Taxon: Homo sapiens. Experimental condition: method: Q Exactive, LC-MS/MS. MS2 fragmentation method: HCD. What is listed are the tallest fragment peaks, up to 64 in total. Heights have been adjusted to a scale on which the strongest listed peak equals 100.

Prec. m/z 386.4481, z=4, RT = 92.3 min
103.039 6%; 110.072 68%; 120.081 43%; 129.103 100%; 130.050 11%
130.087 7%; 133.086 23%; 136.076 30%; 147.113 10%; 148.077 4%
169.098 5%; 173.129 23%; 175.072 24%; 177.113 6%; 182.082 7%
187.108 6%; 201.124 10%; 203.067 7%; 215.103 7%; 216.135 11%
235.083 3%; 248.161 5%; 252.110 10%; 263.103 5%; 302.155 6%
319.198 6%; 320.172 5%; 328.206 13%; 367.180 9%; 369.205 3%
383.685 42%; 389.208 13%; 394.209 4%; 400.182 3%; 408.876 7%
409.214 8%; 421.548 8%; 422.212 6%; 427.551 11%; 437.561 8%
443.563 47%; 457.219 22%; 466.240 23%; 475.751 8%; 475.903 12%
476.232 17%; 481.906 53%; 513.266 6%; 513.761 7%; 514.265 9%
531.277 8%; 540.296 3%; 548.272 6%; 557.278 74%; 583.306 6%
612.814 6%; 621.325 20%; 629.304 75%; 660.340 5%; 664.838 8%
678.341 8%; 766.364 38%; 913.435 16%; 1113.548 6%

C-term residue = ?
Residue: tyrosine (Y).

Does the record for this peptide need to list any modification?
No reportable modification.

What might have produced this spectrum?
VDSKSLFHYRQY [secure]

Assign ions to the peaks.
y1 = 182.08, y3 = 466.24, y4 = 629.30, y5 = 766.36, y5²⁺ = 383.69, y6 = 913.44, y6²⁺ = 457.22, y7²⁺ = 513.76, y8 = 1113.55, y8²⁺ = 557.28, y9²⁺ = 621.33, y10²⁺ = 664.84, y10³⁺ = 443.56, y11³⁺ = 481.91, b2 = 215.10, b7²⁺ = 389.21, y8-H2O²⁺ = 548.27, y9-NH3²⁺ = 612.81, a2 = 187.11, internal SL-CO = 173.13, internal DS-CO = 175.07, internal SL = 201.12, internal DS = 203.07, internal SK = 216.14, internal YR = 320.17, imm(H) = 110.07, imm(F) = 120.08, imm(Y) = 136.08, y7²⁺+i = 514.27

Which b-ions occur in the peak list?
b2 and b7.